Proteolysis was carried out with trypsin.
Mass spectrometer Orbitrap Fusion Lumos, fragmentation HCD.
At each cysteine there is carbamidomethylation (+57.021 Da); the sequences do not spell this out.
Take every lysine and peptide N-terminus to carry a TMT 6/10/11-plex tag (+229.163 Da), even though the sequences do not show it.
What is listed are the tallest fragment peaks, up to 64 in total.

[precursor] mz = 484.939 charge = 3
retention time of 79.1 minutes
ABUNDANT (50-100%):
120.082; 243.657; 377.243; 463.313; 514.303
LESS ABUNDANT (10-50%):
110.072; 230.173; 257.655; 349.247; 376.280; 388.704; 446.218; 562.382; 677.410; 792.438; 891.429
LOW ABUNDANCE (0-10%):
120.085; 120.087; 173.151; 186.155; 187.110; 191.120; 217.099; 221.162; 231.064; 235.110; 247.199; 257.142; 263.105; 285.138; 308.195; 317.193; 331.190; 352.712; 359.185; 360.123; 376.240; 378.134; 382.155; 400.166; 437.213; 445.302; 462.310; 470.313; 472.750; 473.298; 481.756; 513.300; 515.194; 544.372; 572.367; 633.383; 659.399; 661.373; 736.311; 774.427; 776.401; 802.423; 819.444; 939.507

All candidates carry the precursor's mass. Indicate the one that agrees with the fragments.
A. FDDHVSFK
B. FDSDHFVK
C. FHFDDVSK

Option C: FHFDDVSK.

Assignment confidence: 99%
Fragment matches: y2 at 463.313; b2 at 514.303; immonium F at 120.082; b1 at 377.243; b4++ at 388.704; b5++ at 446.218; cleaved tag at 230.173; y1 at 376.280; y3 at 562.382; b2++ at 257.655; immonium H at 110.072; y4 at 677.410; y5 at 792.438; a1 at 349.247; b5 at 891.429; int. FDD at 378.134; int. FD at 263.105; b5-H2O++ at 437.213; b4 at 776.401; b3++ at 331.190; int. VS at 187.110; int. FD-CO at 235.110; int. HFDD at 515.194; y2-H2O at 445.302; y6 at 939.507; int. HF at 285.138; b3 at 661.373; y5-H2O at 774.427; int. HF-CO at 257.142; int. HFD at 400.166; a3 at 633.383; int. DD at 231.064; y4-H2O at 659.399; y3-H2O at 544.372